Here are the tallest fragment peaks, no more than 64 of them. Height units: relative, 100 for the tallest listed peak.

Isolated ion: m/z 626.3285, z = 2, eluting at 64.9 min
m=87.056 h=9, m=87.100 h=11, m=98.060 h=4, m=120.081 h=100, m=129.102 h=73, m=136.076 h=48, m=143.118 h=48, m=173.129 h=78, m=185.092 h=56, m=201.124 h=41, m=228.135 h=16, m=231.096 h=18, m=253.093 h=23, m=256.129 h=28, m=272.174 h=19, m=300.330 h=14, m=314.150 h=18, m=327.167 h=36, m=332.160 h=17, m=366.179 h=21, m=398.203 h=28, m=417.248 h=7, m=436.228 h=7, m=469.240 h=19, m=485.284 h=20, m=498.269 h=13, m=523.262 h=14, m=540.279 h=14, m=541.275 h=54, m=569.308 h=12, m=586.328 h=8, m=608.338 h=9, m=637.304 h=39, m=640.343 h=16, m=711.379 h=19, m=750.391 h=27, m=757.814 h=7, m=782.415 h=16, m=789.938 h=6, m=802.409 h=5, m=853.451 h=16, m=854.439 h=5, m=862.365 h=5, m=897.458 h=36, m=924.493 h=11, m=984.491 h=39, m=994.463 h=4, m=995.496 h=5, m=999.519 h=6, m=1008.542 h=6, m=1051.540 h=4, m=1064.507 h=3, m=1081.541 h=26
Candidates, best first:
1) AVPSFLNSFNR (confidence 99%)
PTMs: none | Monoisotopic mass: 1250.6408 Da | Share of listed intensity explained: 38% | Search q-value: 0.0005 | Protein: URB2 ribosome biogenesis 2 homolog (S. cerevisiae) (Urb2, E9Q7L1) | Location: 1388-1398 | Organism: Mus musculus | Precursor neutral mass: 1250.642 Da
Peak assignments: 120.081 -> Imm-F | 541.275 -> y9^2+ | 143.118 -> a2 | 984.491 -> y8 | 637.304 -> y5 | 897.458 -> y7 | 750.391 -> y6 | 1081.541 -> y9 | 711.379 -> b7-H2O | 314.150 -> internal PSF-H2O | 332.160 -> internal PSF | 523.262 -> y4 | 87.056 -> Imm-N | 436.228 -> y3 | 1064.507 -> y9-NH3

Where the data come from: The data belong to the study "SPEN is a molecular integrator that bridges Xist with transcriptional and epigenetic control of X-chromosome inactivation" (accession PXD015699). Sample species: Mus musculus. Proteins were subjected to digestion with trypsin. Spectra were recorded on Q Exactive HF-X using HCD fragmentation.